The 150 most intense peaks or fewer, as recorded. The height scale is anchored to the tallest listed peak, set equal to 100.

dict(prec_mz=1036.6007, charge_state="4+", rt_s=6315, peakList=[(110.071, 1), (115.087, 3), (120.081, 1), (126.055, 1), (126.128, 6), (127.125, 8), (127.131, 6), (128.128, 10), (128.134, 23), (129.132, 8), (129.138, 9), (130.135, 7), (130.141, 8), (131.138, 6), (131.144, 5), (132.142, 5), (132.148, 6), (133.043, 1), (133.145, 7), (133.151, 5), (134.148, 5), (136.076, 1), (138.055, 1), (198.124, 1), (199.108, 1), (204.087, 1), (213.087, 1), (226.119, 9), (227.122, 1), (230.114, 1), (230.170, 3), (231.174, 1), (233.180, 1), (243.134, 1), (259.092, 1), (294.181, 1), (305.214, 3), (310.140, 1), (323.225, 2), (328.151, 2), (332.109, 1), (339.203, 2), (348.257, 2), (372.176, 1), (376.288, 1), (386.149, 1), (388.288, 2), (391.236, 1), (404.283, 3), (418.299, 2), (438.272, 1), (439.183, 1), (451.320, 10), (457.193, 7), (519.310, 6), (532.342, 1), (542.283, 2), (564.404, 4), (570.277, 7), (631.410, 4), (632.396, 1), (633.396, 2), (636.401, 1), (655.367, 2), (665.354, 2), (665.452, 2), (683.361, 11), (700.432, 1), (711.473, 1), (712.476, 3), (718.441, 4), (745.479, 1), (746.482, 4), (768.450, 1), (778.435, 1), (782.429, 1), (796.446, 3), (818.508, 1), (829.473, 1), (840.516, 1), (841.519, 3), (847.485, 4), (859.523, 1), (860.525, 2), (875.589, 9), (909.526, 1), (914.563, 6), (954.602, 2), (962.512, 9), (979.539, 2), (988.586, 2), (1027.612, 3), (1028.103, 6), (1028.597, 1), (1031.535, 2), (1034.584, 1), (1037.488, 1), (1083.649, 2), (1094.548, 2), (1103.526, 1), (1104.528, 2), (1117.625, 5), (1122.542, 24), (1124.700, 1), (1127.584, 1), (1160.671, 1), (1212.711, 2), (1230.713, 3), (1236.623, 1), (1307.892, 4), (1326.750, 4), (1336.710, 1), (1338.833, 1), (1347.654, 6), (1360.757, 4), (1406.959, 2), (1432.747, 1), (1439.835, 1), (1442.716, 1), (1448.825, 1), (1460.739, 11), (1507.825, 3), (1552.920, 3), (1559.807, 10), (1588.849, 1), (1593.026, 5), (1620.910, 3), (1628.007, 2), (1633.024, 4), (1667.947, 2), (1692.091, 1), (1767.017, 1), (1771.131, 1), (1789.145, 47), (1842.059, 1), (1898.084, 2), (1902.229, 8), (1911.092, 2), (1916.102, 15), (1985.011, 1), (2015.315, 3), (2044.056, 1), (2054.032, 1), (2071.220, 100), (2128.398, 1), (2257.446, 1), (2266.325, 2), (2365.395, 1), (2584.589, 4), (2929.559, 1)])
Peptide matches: {"[TMTpro]-INVSEDC[Carbamidomethyl]PQLVPTEEILIPVGEVK[TMTpro]PITLK[TMTpro]": "99%"}
Theoretical neutral mass: 4142.3734 Da
Error: +0.1 ppm
Intensity explained: 57%
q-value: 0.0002
Protein: Plexin-A2 (Plxna2, D3ZWP6)
Position in protein: 695-723
Organism: Rattus norvegicus
Measured neutral mass: 4142.374 Da
Order not shown by the fragments: P8-Q9, P12-E14, G21-E22, P25-I26
Peak identities:
m/z 126.128: reporter
m/z 127.125: reporter
m/z 127.131: reporter
m/z 128.128: reporter
m/z 128.134: reporter
m/z 129.132: reporter
m/z 129.138: reporter
m/z 130.135: reporter
m/z 130.141: reporter
m/z 131.138: reporter
m/z 131.144: reporter
m/z 132.142: reporter
m/z 132.148: reporter
m/z 133.043: imm. C(cam)
m/z 133.145: reporter
m/z 133.151: reporter
m/z 134.148: reporter
m/z 305.214: intact tag
m/z 310.140: internal PTE-H2O
m/z 328.151: internal PTE
m/z 332.109: internal SED
m/z 339.203: internal PQL
m/z 372.176: internal EEI
m/z 386.149: internal C[Carbamidomethyl]PQ
m/z 418.299: b1
m/z 438.272: internal PQLV
m/z 451.320: y1
m/z 457.193: internal PTEE
m/z 532.342: b2
m/z 564.404: y2
m/z 570.277: internal PTEEI
m/z 631.410: b3
m/z 665.452: y3
m/z 683.361: internal PTEEIL
m/z 700.432: b4-H2O
m/z 718.441: b4
m/z 829.473: b5-H2O
m/z 847.485: b5
m/z 875.589: y5
m/z 914.563: internal PVGEVK[TMTpro]
m/z 962.512: b6
m/z 1094.548: a7
m/z 1104.528: b7-H2O
m/z 1122.542: b7
m/z 1307.892: y6
m/z 1347.654: b9
m/z 1406.959: y7
m/z 1432.747: a10
m/z 1442.716: b10-H2O
m/z 1460.739: b10
m/z 1559.807: b11
m/z 1593.026: y9
m/z 1692.091: y10
m/z 1771.131: y11-H2O
m/z 1789.145: y11
m/z 1902.229: y12
m/z 2015.315: y13
m/z 2128.398: y14
m/z 2257.446: y15
m/z 2584.589: y18

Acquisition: The biological source of the sample is Rattus norvegicus. Recorded for this sample: material: hippocampus; time: young adult (8 weeks old at start); tmt mix: ethanol gavage and water gavage rats; fraction: 5. Peptides were generated by digestion with trypsin. Note that the instrument was Q Exactive HF.